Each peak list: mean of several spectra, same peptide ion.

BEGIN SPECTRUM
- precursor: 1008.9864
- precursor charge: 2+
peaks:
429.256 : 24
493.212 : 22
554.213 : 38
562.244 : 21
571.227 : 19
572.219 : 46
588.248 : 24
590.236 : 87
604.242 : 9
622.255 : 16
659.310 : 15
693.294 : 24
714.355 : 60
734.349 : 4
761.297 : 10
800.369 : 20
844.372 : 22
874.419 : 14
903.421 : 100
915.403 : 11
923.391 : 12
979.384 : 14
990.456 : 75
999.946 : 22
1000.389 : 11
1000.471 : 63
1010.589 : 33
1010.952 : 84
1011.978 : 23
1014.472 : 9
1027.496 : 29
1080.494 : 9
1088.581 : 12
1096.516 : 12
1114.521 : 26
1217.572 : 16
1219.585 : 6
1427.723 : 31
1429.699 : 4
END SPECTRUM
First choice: GGASSTEPLNLSPLAEAC[Carbamidomethyl]SR (90%)
PTMs: carbamidomethylation on C18; Theoretical neutral mass: 2015.9582 Da; Bonds covered: 7 of 19; Stretches of unproven order: G1-E7, P8-L9, N10-L11, P13-L14, A17-R20
Peak labels:
493.212	y4
562.244	a7
572.219	b7-H2O
590.236	b7
604.242	y5-H2O
622.255	y5
693.294	y6
714.355	y13²⁺
800.369	b9
903.421	y8
990.456	y9
1000.471	prec-NH3²⁺
1027.496	b11
1096.516	b12-H2O
1114.521	b12
1217.572	y11
1427.723	y13

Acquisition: The sample under study is from Zea mays. Which fragmentation method? CID.